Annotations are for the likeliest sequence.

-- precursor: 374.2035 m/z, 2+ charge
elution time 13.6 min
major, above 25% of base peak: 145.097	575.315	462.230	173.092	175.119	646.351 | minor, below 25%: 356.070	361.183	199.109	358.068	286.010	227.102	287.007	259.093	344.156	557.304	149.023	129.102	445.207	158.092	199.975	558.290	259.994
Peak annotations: 175.119 y(1) +R | 361.183 y(3) +GE | 462.230 y(4) +T | 575.315 y(5) +L | 646.351 y(6) +A | 173.092 b(2) +TA | 158.092 y(1)-17 | 344.156 y(3)-17 | 445.207 y(4)-17 | 557.304 y(5)-18 | 558.290 y(5)-17 | 145.097 a(2)
Rank 1: TALTGER
How sure: 99%
Modified residues: none | Elemental formula: C30H54N10O12 | Calculated mass: 746.3923 Da | Mass error: +0.2 ppm | Matched intensity: 77% | Bonds covered: 5 of 6 | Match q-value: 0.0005 | Protein match: FAD-linked oxidoreductase fmqD (fmqD, Q4WLW6) | Neutral mass: 746.392 Da | Cleavage: one end was not made by the enzyme

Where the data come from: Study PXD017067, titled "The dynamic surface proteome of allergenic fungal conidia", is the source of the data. Recorded for this sample: material: resting conidia. Proteins were proteolysed with trypsin. Spectra from Q Exactive.